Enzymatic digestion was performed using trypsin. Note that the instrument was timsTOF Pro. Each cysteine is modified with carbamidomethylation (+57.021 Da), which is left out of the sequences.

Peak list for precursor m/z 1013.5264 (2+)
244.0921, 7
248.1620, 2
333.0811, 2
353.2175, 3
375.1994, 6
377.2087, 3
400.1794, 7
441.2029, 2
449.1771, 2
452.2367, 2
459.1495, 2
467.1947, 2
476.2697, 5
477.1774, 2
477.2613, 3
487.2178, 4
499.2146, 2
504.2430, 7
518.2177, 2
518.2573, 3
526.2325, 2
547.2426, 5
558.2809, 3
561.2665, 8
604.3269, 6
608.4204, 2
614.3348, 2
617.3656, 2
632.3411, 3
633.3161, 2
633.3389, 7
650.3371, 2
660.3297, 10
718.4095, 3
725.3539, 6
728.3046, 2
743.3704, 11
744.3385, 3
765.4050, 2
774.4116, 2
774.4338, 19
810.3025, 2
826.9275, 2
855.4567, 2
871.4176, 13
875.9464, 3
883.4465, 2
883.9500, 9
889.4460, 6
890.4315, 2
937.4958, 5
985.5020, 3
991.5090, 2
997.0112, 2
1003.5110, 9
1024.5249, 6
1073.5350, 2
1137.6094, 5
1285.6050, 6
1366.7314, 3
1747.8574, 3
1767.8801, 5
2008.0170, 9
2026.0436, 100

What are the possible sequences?
IFNEGVTQLSYGLQDLTK
Confidence: 99%

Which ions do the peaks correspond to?
* 248.1620 = y(2)
* 476.2697 = y(4)
* 604.3269 = y(5)
* 774.4338 = y(7)
* 937.4958 = y(8)
* 1024.5249 = y(9)
* 1137.6094 = y(10)
* 633.3389 = y(11)²⁺
* 1366.7314 = y(12)
* 883.4465 = y(16)²⁺
* 375.1994 = b(3)
* 504.2430 = b(4)
* 561.2665 = b(5)
* 660.3297 = b(6)
* 889.4460 = b(8)
* 1747.8574 = y(16)-H2O
* 487.2178 = b(4)-NH3
* 743.3704 = b(7)-H2O
* 871.4176 = b(8)-H2O
* 985.5020 = b(9)-NH3
* 632.3411 = a(6)
* 2026.0436 = p
* 400.1794 = internal NEGV

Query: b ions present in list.
b3, b4, b5, b6 and b8.

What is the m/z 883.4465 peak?
m/z 883.4465 is assigned as y(16)²⁺, that is, the last 16 residues (NEGVTQLSYGLQDLTK), charge 2+.